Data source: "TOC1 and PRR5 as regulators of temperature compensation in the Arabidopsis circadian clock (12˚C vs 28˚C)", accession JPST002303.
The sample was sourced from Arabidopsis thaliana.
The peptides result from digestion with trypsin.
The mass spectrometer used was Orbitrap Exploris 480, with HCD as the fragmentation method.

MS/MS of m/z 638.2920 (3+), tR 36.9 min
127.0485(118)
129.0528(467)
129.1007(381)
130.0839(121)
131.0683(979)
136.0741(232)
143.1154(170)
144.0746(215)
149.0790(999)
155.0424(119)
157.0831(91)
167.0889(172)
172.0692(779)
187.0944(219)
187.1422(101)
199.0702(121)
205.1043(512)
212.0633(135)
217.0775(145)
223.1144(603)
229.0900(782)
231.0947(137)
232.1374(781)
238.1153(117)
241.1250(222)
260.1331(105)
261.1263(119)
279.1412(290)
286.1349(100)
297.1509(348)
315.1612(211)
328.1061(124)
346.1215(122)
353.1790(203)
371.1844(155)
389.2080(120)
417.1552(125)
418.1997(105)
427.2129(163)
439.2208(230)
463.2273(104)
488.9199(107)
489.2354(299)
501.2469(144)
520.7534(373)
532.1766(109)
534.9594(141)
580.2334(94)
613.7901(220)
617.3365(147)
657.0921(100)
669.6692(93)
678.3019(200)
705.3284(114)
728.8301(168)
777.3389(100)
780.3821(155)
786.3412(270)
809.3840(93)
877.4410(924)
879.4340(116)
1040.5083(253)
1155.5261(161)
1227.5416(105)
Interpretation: NGGIDTEADYPYKAADGR [secure]
Modifications: none
Calculated monoisotopic mass: 1911.8599 Da
Error: -3.0 ppm
Intensity explained: 43%
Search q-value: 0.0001
Precursor neutral mass: 1911.854 Da
Order taken from the database: N1-G2, Y12-K13, A15-D16, G17-R18
Peaks accounted for:
Y immonium	136.0741
a2	144.0746
b2-NH3	155.0424
b2	172.0692
b3-NH3	212.0633
b3	229.0900
y2	232.1374
internal GID	286.1349
internal DTE	346.1215
internal DTEA	417.1552
y4	418.1997
y8 2+	439.2208
y5	489.2354
y9 2+	520.7534
y11 2+	613.7901
y12 2+	678.3019
y13 2+	728.8301
y14-H2O 2+	777.3389
y7	780.3821
y14 2+	786.3412
y8	877.4410
y9	1040.5083
y10	1155.5261